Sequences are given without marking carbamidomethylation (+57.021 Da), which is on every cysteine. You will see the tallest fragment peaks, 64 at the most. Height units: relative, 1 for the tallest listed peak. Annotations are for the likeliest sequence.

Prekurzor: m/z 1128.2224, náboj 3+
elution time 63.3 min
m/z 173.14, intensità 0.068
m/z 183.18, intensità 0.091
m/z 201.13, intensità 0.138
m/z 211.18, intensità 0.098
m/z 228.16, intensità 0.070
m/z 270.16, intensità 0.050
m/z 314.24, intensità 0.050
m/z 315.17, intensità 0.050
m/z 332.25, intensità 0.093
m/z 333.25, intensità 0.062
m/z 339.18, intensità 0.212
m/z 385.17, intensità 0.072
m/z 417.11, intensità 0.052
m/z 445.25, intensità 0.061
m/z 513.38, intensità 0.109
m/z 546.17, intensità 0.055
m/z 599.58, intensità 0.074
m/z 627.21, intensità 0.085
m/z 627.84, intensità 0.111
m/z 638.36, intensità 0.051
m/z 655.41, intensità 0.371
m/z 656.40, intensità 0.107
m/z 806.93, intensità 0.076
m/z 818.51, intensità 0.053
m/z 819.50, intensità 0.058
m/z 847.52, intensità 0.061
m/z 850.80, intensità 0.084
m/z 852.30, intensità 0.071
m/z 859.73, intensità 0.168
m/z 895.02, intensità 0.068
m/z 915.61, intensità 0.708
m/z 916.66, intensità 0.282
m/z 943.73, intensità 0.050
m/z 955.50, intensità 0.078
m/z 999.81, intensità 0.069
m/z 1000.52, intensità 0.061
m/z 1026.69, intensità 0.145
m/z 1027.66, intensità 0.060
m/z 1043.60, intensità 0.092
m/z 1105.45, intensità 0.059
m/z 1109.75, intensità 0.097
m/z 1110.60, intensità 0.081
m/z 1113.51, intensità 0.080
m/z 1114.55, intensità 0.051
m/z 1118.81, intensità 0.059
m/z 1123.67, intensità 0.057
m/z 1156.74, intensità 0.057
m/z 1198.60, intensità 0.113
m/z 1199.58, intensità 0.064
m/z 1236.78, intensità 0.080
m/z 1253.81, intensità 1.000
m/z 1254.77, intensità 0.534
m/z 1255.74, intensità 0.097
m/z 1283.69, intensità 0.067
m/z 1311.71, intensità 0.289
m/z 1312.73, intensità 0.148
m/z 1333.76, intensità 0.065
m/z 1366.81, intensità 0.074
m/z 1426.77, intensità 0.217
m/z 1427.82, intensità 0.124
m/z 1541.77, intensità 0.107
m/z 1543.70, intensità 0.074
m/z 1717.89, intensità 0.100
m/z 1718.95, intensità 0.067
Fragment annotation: 173.14 -> a2; 183.18 -> b2-H2O; 201.13 -> b2; 332.25 -> y3; 445.25 -> y4; 627.84 -> y11++; 638.36 -> y6-NH3; 655.41 -> y6; 818.51 -> y7; 915.61 -> y8; 916.66 -> y8 M+1; 955.50 -> b9; 1026.69 -> y9-NH3; 1043.60 -> y9; 1156.74 -> y10; 1198.60 -> b12; 1199.58 -> b12 M+1; 1236.78 -> y11-NH3; 1253.81 -> y11; 1254.77 -> y11 M+1; 1311.71 -> b13; 1312.73 -> b13 M+1; 1366.81 -> y12; 1426.77 -> b14; 1427.82 -> b14 M+1; 1541.77 -> b15
Top candidate: SLLPSRGDEGDAIDDGEECIPLQPYPLLNAK [0.99]
PTMs: only the fixed ones
Elemental formula: C146H232N38O52S
Explained intensity: 64%
Backbone bonds with an ion: 15 of 30
Organism: Trypanosoma brucei
Residues whose order the peaks leave open: S1-L2, L3-E9, G10-A12, G16-C19, P26-L27, N29-K31

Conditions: Organism of origin: Trypanosoma brucei. Sample conditions: strain: procyclic form 29-13; material: mitochondrial extract; extract: streptavidin pulldown of biotinylated proteins; genotype: RESC6-TurboID, RESC14 RNAi. Digestion enzyme: trypsin. Spectra were recorded on Orbitrap Fusion Lumos using HCD fragmentation. Fragment m/z values are accurate only to about 0.5.